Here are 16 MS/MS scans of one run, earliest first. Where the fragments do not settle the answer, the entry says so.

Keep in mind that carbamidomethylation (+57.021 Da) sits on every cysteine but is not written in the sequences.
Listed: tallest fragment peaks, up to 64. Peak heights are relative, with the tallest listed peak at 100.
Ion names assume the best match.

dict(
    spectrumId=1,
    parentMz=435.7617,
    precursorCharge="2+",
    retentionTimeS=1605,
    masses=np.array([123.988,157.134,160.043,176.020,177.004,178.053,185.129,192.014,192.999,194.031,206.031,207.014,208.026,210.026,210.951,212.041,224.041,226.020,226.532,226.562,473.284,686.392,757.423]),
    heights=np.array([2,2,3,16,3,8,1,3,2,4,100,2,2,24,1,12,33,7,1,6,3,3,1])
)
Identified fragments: 157.134 a2+ | 185.129 b2+ | 473.284 y4+ | 686.392 y6+ | 757.423 y7+
Shortlist:
#1 LANVAINR [very likely]
Explained intensity: 4%; Bond coverage: 3 of 7; Precursor neutral mass: 869.509 Da

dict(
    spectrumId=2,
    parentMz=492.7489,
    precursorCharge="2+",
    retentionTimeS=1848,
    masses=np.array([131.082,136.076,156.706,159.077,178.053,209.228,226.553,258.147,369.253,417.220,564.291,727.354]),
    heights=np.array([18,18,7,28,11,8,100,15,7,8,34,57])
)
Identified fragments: 131.082 a2+ | 136.076 imm Y | 159.077 b2+ | 258.147 b3+ | 417.220 y4+ | 564.291 y5+ | 727.354 y6+
Shortlist:
#1 SAVYFANGR [near certain]
Explained intensity: 57%; Bond coverage: 4 of 8; Precursor neutral mass: 983.483 Da

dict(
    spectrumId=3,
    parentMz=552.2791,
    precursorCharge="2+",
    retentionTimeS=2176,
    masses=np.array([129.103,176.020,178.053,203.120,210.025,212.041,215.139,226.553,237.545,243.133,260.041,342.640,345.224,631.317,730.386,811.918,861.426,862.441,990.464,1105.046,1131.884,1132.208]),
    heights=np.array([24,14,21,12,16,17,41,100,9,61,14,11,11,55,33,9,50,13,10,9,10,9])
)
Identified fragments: 215.139 a2+ | 243.133 b2+ | 345.224 y3+ | 631.317 y6+ | 730.386 y7+ | 861.426 y8+ | 990.464 y9+
Shortlist:
#1 IEMVGNDVAR [near certain]
Explained intensity: 48%; Bond coverage: 5 of 9; Precursor neutral mass: 1102.544 Da

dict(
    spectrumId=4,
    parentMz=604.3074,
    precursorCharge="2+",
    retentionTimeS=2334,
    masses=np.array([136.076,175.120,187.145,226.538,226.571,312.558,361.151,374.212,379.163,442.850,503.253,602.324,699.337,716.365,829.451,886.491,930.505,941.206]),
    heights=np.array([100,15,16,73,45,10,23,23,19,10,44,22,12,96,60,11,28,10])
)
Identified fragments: 136.076 imm Y | 175.120 y1+ | 361.151 b4-H2O+ | 374.212 y3+ | 379.163 b4+ | 503.253 y4+ | 602.324 y5+ | 699.337 y6-NH3+ | 716.365 y6+ | 829.451 y7+ | 930.505 y8+
Shortlist:
#1 GGYTINVEQAR [near certain]
Explained intensity: 72%; Bond coverage: 7 of 10; Precursor neutral mass: 1206.600 Da

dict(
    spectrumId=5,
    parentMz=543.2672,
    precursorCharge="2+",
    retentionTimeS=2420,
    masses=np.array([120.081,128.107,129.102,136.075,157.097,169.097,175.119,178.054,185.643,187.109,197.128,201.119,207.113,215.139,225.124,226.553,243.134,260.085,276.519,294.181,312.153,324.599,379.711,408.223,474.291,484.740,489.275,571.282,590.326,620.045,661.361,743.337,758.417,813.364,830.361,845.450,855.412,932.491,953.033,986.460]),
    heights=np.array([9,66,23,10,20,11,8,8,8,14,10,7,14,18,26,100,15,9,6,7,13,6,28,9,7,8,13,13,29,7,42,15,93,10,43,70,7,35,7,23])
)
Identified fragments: 120.081 imm F | 129.102 a2+ | 136.075 imm Y | 157.097 b2+ | 294.181 y2+ | 408.223 y3+ | 571.282 y4+ | 743.337 y6+ | 830.361 y7+ | 986.460 y9+
Shortlist:
#1 VGVSGDYNFK [near certain]
Explained intensity: 20%; Bond coverage: 7 of 9; Precursor neutral mass: 1084.520 Da

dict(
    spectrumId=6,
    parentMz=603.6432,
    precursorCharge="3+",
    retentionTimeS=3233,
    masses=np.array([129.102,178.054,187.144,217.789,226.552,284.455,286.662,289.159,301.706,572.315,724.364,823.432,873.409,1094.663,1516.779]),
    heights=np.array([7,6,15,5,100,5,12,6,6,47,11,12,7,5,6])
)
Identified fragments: 187.144 a2+ | 286.662 y6++ | 289.159 y3+ | 572.315 y6+ | 724.364 b7+ | 823.432 b8+ | 873.409 y9+
Shortlist:
#1 TLSGHDLVIDADPSVGGR [very likely]
Explained intensity: 44%; Bond coverage: 5 of 17; Precursor neutral mass: 1807.908 Da

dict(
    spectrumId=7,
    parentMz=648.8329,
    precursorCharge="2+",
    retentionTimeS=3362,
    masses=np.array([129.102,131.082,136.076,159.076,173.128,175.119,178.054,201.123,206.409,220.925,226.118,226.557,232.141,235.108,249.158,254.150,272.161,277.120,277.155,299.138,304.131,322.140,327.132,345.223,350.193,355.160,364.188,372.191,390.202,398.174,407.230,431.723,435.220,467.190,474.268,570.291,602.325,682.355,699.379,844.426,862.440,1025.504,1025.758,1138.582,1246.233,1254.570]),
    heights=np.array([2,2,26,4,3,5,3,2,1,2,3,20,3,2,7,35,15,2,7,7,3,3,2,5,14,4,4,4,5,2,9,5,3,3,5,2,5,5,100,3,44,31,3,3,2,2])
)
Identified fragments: 131.082 a2+ | 136.076 imm Y | 159.076 b2+ | 173.128 int. SL-CO | 175.119 y1+ | 201.123 int. SL | 226.118 int. PQ | 232.141 y2+ | 249.158 int. LY-CO | 254.150 b3-H2O+ | 272.161 b3+ | 277.155 int. LY | 299.138 int. YY-CO | 327.132 int. YY | 345.223 y3+ | 350.193 y6++ | 355.160 int. PQE | 364.188 int. SLY | 407.230 a4+ | 431.723 y7++ | 435.220 b4+ | 474.268 y4+ | 602.325 y5+ | 682.355 y6-NH3+ | 699.379 y6+ | 844.426 y7-H2O+ | 862.440 y7+ | 1025.504 y8+ | 1138.582 y9+
Shortlist:
#1 ASLYYPQELGR [near certain]
Explained intensity: 85%; Bond coverage: 9 of 10; Precursor neutral mass: 1295.651 Da

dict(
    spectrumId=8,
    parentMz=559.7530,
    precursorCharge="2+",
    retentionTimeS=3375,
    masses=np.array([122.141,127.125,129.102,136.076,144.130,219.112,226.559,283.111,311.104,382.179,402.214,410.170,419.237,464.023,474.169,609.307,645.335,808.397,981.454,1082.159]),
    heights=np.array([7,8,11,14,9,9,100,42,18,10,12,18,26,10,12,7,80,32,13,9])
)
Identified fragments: 136.076 imm Y | 283.111 a2+ | 311.104 b2+ | 402.214 y3-NH3+ | 410.170 b3-CH4SO+ | 419.237 y3+ | 474.169 b3+ | 645.335 y5+ | 808.397 y6+
Shortlist:
#1 M(ox)YYPEPFR [very likely]
Explained intensity: 56%; Bond coverage: 3 of 7; Precursor neutral mass: 1117.491 Da

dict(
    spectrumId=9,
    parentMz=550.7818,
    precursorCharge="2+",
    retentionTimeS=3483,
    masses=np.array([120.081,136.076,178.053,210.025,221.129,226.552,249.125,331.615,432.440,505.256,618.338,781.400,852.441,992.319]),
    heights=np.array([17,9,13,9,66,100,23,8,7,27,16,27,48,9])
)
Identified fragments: 120.081 imm F | 136.076 imm Y | 221.129 a2+ | 249.125 b2+ | 505.256 y5+ | 618.338 y6+ | 781.400 y7+ | 852.441 y8+
Shortlist:
#1 TFAYIAAGMR [very likely]
Explained intensity: 61%; Bond coverage: 4 of 9; Precursor neutral mass: 1099.549 Da

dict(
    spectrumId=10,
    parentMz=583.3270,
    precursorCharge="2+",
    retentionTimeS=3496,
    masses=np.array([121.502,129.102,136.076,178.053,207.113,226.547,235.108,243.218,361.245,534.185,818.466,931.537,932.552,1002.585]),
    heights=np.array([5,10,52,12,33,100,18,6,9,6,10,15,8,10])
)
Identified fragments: 129.102 y1-H2O+ | 136.076 imm Y | 207.113 a2+ | 235.108 b2+ | 361.245 y3+ | 818.466 y7+ | 931.537 y8+ | 1002.585 y9+
Shortlist:
#1 YALDQTITIK [very likely]
Explained intensity: 54%; Bond coverage: 4 of 9; Precursor neutral mass: 1164.639 Da

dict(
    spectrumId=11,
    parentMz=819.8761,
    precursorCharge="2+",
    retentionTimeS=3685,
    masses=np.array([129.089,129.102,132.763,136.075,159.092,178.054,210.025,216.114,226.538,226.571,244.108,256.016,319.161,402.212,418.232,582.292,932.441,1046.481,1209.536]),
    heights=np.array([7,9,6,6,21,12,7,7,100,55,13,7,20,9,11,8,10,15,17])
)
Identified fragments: 129.102 y1-H2O+ | 136.075 imm Y | 159.092 imm W | 319.161 y3+ | 418.232 y4+ | 932.441 y8+ | 1046.481 y9+ | 1209.536 y10+
Shortlist:
#1 VSGWYNSTYYVDGK [very likely]
Explained intensity: 32%; Bond coverage: 5 of 13; Precursor neutral mass: 1637.738 Da

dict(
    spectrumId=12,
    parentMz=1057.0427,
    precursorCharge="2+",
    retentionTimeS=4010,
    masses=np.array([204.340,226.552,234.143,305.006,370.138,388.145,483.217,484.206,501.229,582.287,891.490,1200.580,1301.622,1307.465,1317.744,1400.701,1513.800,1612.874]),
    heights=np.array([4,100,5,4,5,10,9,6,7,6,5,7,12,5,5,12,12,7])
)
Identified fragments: 234.143 y2+ | 370.138 b4-H2O+ | 388.145 b4+ | 483.217 b5-H2O+ | 484.206 b5-NH3+ | 501.229 b5+ | 582.287 b6-H2O+ | 891.490 y9+ | 1200.580 y12+ | 1301.622 y13+ | 1400.701 y14+ | 1513.800 y15+ | 1612.874 y16+
Shortlist:
#1 DGNTLVIVTGDHETGGLSLSK [very likely]
Explained intensity: 47%; Bond coverage: 8 of 20; Precursor neutral mass: 2112.071 Da

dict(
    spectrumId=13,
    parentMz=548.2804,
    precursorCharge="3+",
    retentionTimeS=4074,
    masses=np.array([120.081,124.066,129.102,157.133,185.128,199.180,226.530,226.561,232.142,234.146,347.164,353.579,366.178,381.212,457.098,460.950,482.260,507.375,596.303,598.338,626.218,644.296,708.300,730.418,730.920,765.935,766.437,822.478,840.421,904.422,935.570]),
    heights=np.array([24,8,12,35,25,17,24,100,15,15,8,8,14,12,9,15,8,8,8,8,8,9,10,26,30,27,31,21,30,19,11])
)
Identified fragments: 120.081 imm F | 199.180 a2+ | 232.142 y2+ | 347.164 y3+ | 644.296 y6-CH4SO+ | 708.300 y6+ | 840.421 y8-CH4SO+ | 904.422 y8+
Shortlist:
#1 ILEVHFPVVM(ox)DDGR [very likely]
Explained intensity: 22%; Bond coverage: 4 of 13; Precursor neutral mass: 1641.819 Da

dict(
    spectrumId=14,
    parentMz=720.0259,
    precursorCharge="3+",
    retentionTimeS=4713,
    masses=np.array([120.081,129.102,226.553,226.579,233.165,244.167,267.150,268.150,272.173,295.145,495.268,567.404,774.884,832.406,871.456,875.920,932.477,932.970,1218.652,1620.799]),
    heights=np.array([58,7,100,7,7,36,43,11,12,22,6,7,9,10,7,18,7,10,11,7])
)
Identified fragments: 120.081 imm F | 129.102 y1-H2O+ | 244.167 y2+ | 267.150 a2+ | 295.145 b2+ | 495.268 b4+ | 774.884 y14++ | 832.406 y15++ | 871.456 y8+ | 875.920 y16++ | 932.477 y17++ | 1218.652 y11+
Shortlist:
#1 FFLSDGSWYAIRPSGTEPK [very likely]
Explained intensity: 59%; Bond coverage: 7 of 18; Precursor neutral mass: 2157.056 Da

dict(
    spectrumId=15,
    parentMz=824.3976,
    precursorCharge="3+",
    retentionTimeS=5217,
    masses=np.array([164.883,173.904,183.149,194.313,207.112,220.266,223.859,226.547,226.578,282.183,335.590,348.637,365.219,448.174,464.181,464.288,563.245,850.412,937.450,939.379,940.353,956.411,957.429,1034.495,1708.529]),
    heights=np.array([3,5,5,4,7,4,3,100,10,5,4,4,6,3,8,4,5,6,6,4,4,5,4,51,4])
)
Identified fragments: 207.112 a2+ | 282.183 int. PIA | 464.181 b4+ | 563.245 b5+ | 850.412 y6+ | 937.450 y7+ | 939.379 b8-NH3+ | 956.411 b8+ | 1034.495 y8+
Shortlist:
#1 SFDNVTYEPIATVPSSVYYYR [very likely]
Explained intensity: 36%; Bond coverage: 6 of 20; Precursor neutral mass: 2470.171 Da

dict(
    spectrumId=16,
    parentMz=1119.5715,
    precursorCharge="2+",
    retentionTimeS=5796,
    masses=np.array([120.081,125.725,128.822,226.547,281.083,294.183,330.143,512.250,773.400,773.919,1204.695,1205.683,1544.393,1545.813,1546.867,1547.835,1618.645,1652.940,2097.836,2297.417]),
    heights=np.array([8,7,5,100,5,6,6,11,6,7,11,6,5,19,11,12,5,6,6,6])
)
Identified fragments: 120.081 imm F | 294.183 y2+ | 330.143 b3+ | 512.250 b5-H2O+ | 773.400 y14++ | 1204.695 y11+ | 1545.813 y14+
Shortlist:
#1 (pyro)-QAFLSYPDEPLSTGKDVLFK [toss-up]
Precursor neutral mass: 2237.128 Da

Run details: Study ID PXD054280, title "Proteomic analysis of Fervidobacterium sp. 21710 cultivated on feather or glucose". Recorded for this sample: organism: Fervidobacterium sp; strain: DSM 21710; genome: CP126500. Digestion of the proteins employed trypsin. Spectra were acquired on Orbitrap Exploris 480.